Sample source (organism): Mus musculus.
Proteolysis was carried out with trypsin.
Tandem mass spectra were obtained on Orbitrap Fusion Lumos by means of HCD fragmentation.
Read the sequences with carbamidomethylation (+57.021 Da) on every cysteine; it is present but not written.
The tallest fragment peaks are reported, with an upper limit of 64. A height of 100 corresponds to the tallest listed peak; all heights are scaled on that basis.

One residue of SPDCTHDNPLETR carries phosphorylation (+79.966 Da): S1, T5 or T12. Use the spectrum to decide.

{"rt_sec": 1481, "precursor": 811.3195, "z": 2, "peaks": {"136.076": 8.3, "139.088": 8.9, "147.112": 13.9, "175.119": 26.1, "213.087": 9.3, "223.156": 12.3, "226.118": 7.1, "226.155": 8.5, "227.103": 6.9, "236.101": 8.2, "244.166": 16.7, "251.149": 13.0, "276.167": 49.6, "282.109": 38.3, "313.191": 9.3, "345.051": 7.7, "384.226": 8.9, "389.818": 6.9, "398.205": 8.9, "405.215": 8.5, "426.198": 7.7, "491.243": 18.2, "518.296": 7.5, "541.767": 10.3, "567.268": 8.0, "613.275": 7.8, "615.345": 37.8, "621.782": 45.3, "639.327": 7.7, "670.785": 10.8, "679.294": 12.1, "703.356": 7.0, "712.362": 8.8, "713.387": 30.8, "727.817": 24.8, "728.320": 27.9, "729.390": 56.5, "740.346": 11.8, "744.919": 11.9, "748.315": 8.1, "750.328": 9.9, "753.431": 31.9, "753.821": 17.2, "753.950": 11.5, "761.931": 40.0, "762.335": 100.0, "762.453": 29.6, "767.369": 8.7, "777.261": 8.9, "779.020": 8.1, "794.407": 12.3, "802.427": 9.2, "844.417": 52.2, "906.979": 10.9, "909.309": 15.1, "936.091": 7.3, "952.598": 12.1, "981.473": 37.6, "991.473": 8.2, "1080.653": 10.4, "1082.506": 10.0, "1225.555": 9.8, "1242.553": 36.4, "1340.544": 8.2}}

Localized to S1: S(ph)PDCTHDNPLETR. S1 fits y10^2 at 621.782, y12^2 at 727.817 and y10 at 1242.553; the alternative, T5, fails to. It is S1, and not T12, that fits y2 at 276.167, y6 at 729.390 and y7 at 844.417.

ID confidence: 99%
Fragment assignments:
* 762.335 = p-H3PO4^2
* 729.390 = y6
* 844.417 = y7
* 276.167 = y2
* 621.782 = y10^2
* 282.109 = b3-H3PO4
* 615.345 = y5
* 981.473 = y8
* 1242.553 = y10
* 728.320 = y12^2 13C
* 175.119 = y1
* 727.817 = y12^2
* 491.243 = y8^2
* 909.309 = b8-H3PO4
* 679.294 = y11^2
* 670.785 = y11-NH3^2
* 541.767 = y9^2
* 1082.506 = y9
* 213.087 = int. PD
* 712.362 = y6-NH3
* 405.215 = y3
* 1340.544 = y11-NH3
* 613.275 = y10-NH3^2
* 518.296 = y4